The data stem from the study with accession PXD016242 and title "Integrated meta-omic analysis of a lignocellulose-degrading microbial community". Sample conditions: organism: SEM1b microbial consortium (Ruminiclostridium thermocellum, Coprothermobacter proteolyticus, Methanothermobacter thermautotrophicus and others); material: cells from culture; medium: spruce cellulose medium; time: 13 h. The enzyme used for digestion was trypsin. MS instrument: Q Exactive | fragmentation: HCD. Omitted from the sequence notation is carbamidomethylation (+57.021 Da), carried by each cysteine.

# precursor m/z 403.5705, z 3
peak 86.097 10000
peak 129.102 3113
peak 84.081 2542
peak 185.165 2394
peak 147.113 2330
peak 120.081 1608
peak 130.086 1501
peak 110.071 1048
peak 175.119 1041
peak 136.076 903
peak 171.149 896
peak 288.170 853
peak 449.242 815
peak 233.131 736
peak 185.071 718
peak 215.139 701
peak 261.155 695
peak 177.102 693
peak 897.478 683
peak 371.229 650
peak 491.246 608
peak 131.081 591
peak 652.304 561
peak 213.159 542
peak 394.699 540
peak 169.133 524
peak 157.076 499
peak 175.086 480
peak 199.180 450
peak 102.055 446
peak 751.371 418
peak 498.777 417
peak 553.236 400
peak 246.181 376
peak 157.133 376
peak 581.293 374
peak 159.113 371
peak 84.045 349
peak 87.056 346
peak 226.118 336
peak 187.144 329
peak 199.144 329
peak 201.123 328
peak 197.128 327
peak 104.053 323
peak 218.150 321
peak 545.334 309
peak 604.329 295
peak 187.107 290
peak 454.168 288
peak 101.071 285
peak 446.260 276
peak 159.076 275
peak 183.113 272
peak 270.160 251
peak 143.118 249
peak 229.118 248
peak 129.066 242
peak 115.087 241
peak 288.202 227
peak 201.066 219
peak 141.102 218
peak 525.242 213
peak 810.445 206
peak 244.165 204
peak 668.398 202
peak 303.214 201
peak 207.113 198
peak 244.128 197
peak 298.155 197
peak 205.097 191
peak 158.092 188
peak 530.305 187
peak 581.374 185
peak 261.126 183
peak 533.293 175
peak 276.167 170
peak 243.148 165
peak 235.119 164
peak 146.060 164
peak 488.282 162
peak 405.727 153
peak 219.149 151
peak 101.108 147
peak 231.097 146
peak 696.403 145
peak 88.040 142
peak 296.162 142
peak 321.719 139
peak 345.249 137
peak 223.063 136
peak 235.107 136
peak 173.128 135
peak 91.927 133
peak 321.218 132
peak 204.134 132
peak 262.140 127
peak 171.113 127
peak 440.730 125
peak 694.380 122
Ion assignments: y1 (147.113); y2 (246.181); y3 (345.249); y3²⁺ (173.128); y5 (581.374); y6 (696.403); y7 (810.445); y7²⁺ (405.727); y8 (897.478); y8²⁺ (449.242); y9²⁺ (498.777); b2 (213.159); y1-H2O (129.102); y1-NH3 (130.086); y8-NH3²⁺ (440.730); a2 (185.165); int SNDH (454.168); K-NH3 immonium (84.081); L/I immonium (86.097); N immonium (87.056); D immonium (88.040); K immonium (101.108); H immonium (110.071)
Match: IVVSNDHVVVK
Assignment confidence: secure
Alternatives: none in contention
Elemental formula: C54H93N15O16
Calculated monoisotopic mass: 1207.6925 Da
Cleavages seen: 8 of 10
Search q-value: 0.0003
Protein match: Large ribosomal subunit protein uL10 (rpl10, O27717)
Protein positions: 151-161
Protein's organism: Methanothermobacter thermautotrophicus
Neutral mass: 1207.690 Da